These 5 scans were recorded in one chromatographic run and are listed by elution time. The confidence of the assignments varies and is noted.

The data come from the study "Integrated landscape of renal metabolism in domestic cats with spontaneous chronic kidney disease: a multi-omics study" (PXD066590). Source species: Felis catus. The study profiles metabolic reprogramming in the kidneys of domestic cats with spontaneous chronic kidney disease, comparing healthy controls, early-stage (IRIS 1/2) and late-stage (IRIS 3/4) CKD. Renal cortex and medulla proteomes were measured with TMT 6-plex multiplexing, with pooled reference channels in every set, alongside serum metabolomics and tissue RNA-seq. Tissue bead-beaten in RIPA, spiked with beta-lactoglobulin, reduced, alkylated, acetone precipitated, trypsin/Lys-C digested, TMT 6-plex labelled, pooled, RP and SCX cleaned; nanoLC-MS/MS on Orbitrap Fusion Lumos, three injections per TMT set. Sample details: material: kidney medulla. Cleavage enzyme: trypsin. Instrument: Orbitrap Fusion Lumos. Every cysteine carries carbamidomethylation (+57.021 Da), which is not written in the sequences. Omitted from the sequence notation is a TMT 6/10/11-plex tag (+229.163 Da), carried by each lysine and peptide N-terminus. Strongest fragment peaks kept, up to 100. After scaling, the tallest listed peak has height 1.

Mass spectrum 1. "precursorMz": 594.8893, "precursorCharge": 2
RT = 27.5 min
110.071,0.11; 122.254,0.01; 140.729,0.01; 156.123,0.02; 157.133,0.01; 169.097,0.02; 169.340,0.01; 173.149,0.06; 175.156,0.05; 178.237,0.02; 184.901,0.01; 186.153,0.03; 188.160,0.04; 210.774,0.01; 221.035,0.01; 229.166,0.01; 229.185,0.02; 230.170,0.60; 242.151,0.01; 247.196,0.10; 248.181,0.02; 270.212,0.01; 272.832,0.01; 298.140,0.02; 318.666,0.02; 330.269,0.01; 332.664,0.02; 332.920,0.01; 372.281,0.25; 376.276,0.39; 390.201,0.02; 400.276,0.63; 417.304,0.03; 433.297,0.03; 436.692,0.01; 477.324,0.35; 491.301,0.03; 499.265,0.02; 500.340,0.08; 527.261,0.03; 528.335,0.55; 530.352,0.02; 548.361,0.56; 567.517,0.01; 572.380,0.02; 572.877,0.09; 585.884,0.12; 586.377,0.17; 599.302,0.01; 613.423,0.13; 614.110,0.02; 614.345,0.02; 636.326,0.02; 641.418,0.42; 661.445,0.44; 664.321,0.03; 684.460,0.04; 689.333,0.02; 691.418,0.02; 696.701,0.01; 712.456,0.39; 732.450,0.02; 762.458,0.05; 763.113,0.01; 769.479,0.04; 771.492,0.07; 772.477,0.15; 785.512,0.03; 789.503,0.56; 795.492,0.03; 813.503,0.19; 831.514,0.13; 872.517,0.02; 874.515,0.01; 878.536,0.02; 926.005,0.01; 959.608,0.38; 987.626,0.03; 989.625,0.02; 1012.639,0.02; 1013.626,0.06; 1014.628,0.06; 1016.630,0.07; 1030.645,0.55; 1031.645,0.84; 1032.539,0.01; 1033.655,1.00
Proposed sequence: no reliable match
Neutral mass: 1187.764 Da

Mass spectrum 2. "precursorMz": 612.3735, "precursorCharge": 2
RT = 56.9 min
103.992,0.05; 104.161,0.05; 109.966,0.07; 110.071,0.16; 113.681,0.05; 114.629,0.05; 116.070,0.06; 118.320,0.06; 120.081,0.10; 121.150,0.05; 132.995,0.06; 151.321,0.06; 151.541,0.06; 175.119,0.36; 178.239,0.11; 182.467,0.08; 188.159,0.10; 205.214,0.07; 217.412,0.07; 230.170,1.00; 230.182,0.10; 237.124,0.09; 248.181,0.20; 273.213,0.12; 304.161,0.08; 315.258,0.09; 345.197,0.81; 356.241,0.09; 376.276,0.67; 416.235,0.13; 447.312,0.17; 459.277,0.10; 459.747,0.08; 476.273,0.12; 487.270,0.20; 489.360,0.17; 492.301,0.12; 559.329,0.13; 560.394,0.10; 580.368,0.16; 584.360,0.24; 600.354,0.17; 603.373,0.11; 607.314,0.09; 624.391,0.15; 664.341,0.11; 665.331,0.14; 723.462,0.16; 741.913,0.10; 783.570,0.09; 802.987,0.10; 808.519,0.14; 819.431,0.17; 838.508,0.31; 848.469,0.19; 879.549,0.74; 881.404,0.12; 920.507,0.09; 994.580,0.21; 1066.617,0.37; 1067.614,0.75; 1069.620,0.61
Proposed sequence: unassigned
Neutral mass: 1222.732 Da

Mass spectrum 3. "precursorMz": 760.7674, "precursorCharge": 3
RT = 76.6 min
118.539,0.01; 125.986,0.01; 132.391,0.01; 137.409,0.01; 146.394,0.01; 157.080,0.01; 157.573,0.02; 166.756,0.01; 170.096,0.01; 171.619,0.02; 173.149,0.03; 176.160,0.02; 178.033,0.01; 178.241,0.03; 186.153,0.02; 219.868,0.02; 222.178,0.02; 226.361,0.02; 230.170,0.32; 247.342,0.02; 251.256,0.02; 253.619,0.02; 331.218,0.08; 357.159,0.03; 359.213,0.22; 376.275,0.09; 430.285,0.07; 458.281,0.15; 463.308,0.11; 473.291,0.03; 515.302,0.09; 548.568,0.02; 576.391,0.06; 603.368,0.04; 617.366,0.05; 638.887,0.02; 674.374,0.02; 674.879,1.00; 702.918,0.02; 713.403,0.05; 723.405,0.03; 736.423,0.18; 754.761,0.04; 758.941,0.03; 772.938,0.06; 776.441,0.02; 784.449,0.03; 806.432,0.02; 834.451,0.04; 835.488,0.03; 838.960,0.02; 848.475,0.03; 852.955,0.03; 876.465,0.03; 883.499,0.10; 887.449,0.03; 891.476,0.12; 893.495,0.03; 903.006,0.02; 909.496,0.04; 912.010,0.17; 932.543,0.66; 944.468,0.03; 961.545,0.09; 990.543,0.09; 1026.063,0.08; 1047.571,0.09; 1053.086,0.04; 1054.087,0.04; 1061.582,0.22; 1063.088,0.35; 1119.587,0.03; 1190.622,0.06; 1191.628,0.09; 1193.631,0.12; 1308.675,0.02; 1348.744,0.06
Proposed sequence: not identified
Neutral mass: 2279.280 Da

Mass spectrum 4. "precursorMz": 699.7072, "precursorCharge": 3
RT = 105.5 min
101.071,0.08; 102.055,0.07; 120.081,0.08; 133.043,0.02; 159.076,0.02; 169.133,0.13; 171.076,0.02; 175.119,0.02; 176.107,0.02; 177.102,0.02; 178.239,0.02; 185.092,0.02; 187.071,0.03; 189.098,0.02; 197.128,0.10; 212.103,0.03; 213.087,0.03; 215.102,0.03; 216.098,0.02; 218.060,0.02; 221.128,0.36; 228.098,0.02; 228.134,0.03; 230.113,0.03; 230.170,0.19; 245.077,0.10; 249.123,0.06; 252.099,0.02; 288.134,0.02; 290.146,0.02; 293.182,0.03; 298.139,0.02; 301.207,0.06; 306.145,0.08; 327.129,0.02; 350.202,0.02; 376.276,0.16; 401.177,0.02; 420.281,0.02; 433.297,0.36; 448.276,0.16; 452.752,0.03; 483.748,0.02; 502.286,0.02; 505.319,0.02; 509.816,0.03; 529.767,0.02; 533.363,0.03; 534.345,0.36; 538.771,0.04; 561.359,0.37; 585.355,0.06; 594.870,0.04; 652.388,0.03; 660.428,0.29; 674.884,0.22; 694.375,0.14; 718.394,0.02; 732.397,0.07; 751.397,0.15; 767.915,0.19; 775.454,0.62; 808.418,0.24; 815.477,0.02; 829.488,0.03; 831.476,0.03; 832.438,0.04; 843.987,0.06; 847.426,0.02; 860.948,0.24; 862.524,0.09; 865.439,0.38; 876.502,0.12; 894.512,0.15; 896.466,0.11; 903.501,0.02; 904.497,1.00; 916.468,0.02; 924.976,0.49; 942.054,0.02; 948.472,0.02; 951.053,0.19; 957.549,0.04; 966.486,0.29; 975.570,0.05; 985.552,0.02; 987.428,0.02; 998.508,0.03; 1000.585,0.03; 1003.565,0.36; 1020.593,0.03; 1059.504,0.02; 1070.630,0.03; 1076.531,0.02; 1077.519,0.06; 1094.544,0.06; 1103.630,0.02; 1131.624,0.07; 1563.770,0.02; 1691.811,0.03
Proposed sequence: unidentified
Neutral mass: 2096.100 Da

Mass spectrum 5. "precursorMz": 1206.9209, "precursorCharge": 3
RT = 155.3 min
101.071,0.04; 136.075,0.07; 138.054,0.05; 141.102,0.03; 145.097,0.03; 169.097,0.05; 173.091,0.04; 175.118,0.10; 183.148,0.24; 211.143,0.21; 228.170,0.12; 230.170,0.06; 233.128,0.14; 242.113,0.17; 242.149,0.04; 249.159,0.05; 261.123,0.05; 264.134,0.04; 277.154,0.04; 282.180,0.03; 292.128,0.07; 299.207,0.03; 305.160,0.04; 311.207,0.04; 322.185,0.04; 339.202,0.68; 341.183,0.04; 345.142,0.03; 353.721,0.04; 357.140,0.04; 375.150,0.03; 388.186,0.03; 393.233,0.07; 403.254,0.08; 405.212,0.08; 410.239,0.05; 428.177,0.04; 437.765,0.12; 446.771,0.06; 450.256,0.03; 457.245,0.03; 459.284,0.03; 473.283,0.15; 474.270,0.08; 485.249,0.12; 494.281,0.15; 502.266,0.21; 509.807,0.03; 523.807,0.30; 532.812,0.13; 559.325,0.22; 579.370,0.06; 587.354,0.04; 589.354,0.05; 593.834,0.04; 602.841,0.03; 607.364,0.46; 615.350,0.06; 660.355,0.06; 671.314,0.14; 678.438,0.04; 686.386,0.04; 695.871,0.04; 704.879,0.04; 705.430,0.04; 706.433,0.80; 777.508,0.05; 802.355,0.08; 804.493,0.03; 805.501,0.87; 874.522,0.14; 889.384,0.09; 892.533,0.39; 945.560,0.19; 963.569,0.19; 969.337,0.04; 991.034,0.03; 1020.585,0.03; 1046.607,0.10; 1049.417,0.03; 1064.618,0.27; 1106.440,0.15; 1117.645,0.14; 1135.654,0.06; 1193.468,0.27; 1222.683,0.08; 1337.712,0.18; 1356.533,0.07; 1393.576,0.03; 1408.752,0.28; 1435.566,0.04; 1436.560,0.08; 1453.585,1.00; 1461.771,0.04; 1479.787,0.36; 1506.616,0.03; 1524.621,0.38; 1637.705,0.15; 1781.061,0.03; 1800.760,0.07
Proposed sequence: no reliable match
Neutral mass: 3617.741 Da